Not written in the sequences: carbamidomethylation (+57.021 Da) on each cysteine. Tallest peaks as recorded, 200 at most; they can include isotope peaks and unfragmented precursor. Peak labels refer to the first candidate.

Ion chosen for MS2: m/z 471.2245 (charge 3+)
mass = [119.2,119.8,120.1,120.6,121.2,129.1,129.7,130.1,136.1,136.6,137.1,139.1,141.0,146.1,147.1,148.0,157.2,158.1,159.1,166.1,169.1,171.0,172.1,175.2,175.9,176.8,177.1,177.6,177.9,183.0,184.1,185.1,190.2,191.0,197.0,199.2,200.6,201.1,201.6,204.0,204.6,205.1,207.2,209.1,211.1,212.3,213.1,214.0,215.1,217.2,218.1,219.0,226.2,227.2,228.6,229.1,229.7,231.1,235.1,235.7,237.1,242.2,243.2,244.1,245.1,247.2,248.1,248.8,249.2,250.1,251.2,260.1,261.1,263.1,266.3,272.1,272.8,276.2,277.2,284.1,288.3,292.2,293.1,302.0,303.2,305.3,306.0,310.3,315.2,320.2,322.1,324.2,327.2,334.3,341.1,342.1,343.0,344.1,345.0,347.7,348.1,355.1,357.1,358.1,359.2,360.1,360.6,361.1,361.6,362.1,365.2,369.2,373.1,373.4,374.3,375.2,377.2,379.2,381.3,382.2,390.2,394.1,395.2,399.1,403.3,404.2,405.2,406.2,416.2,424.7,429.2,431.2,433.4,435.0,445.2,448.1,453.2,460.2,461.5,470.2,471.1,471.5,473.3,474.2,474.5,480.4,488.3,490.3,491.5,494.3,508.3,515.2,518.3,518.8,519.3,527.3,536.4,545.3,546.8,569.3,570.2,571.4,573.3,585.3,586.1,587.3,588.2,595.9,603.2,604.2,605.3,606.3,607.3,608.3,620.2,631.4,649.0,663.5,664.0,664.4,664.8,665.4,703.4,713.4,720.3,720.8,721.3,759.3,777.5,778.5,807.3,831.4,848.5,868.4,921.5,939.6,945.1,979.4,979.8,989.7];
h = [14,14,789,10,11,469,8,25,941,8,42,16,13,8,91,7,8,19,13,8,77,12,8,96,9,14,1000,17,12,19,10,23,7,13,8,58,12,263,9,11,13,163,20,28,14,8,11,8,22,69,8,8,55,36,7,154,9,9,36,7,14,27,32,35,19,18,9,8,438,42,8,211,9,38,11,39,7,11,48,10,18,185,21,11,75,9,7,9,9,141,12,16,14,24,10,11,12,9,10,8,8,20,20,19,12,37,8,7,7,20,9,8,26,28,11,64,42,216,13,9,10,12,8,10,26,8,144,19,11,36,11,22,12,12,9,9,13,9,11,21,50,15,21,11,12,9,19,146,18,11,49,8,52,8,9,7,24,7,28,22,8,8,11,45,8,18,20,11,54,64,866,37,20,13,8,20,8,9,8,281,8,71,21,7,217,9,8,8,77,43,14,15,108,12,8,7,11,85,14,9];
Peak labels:
- 175.2: y1
- 379.2: y3
- 605.3: y5
- 720.3: y6
- 848.5: y7
- 979.4: y8
- 546.8: y9^2
- 205.1: b2
- 320.2: b3
- 177.1: a2
- 292.2: a3
- 405.2: a4
- 664.4: a6
- 490.3: y8^2 or y4-H2O
- 120.1: immonium F
- 606.3: y5 iso1
Potential peptides:
1) GFDLMKDPEGFR	99%
Modifications: none
Molecular formula: C63H94N16O19S
Calculated mass: 1410.6602 Da
Mass error: -6.0 ppm
Intensity explained: 44%
Protein: TauD/TfdA-like domain-containing protein (AB1Y20_019247, A0AB34JVA2)
Position in protein: 130-141

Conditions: Taxon: Prymnesium parvum. Sample conditions: strain: 12B1; material: lyophilized cell pellet; extract: tryptic peptides (urea/SDS lysate). Proteins were proteolysed with trypsin. Tandem mass spectra were obtained on Orbitrap Fusion by means of HCD fragmentation. Expect fragment mass errors of up to 0.5 m/z.